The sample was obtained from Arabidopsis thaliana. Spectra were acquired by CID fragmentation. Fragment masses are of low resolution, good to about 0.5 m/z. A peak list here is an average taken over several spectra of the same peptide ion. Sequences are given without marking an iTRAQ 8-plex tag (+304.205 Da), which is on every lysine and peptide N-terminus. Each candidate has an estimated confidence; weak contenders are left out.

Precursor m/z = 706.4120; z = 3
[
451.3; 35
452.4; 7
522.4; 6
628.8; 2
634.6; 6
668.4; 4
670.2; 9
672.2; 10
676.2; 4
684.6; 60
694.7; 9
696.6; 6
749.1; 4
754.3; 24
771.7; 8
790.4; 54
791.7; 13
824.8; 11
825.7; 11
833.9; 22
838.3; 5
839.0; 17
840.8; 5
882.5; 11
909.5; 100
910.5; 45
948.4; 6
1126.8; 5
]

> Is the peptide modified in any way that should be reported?
No, nothing to report.

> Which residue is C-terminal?
Lysine, symbol K.

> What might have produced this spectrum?
* HLPDDPLFQLVSK, 98%

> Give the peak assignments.
451.3: y1, 452.4: y1 isotope, 684.6: b9++, 790.4: b11++, 824.8: b12-H2O++, 833.9: b12++, 838.3: y12++, 882.5: b5

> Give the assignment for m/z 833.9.
That peak, m/z 833.9, is b12++: the first 12 residues (HLPDDPLFQLVS), charge 2+.

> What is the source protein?
Citrate synthase 4, mitochondrial (CSY4, P20115), residues 374 to 386 (not unique: other genes encoding it, 1).

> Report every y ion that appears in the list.
y1 and y12.

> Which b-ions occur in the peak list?
b5, b9, b11 and b12.